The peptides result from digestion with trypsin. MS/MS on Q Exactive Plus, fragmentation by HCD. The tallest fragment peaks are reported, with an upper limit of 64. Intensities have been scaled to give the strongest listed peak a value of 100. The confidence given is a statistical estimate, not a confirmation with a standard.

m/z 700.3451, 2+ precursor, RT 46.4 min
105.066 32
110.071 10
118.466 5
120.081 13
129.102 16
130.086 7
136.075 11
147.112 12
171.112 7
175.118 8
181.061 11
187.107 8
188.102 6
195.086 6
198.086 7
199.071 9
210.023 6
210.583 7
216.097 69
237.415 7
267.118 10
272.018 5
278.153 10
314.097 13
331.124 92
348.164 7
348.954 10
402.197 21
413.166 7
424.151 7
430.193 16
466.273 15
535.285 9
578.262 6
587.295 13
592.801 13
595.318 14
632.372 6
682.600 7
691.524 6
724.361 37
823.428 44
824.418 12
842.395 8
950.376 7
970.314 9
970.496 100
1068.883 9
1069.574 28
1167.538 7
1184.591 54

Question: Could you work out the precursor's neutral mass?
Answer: From (m/z − 1.00728) × 2 we get 1398.676 Da.

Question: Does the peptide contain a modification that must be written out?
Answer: The answer is no.

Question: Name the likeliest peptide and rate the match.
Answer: SQDVFVEEYRK, probability 99%

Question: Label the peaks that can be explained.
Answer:
120.081  Imm-F
129.102  y1-H2O
130.086  y1-NH3
136.075  Imm-Y
147.112  y1
188.102  a2
198.086  b2-H2O
199.071  b2-NH3
216.097  b2
314.097  b3-NH3
331.124  b3
402.197  a4
413.166  b4-NH3
430.193  b4
466.273  y3
535.285  y8++
592.801  y9++
595.318  y4
724.361  y5
823.428  y6
970.496  y7
1069.574  y8
1184.591  y9

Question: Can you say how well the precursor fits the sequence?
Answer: Using the theoretical m/z of 700.3462, one obtains an error of -1.6 ppm.

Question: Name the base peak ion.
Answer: The peak at m/z 970.496 is the ion y7, which here means the last 7 residues (FVEEYRK), charge 1+.

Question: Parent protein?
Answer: Rieske domain-containing protein (AXG93_1333s1100, A0A176WP47), residues 432 to 442.

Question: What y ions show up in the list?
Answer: y1, y3, y4, y5, y6, y7, y8 and y9.